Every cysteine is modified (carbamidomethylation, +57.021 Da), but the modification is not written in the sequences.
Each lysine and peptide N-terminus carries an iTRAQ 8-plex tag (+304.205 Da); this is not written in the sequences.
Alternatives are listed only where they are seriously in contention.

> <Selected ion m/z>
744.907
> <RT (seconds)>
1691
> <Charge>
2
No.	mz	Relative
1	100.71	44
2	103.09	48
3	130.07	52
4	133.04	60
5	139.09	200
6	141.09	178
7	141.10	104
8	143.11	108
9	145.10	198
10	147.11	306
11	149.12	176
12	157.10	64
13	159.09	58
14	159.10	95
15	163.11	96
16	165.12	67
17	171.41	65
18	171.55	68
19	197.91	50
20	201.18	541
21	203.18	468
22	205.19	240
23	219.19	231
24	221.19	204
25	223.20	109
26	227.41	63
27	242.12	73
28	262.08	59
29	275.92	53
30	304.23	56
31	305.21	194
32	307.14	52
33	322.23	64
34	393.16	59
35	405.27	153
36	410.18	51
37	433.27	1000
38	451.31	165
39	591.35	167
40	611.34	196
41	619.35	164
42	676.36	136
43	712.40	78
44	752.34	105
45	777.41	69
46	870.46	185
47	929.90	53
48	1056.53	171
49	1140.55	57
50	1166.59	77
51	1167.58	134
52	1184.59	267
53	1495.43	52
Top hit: QWGTTCK [99%]
Modified residues: only the fixed ones; Elemental formula: C51[13C]14H105N17[15N]2O18S; Calculated monoisotopic mass: 1487.8016 Da; Neutral mass: 1487.799 Da; Stretches of unproven order: none
Labelled peaks: {"imm(C(cam))": 133.04, "imm(W)": 159.09, "cleaved tag": 305.21, "a1": 405.27, "b1": 433.27, "y1": 451.31, "a2": 591.35, "y2": 611.34, "b2": 619.35, "b3": 676.36, "y3": 712.40, "b4": 777.41, "y5": 870.46, "y6": 1056.53}

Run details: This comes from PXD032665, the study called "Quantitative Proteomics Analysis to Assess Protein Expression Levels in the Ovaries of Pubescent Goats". The sample was prepared from Capra hircus. Recorded for this sample: strain: Anhui white goat; material: ovary; itraq mix: prepubertal and pubertal ovaries. Peptides were generated by digestion with trypsin. Measurements were performed with Q Exactive HF as the instrument.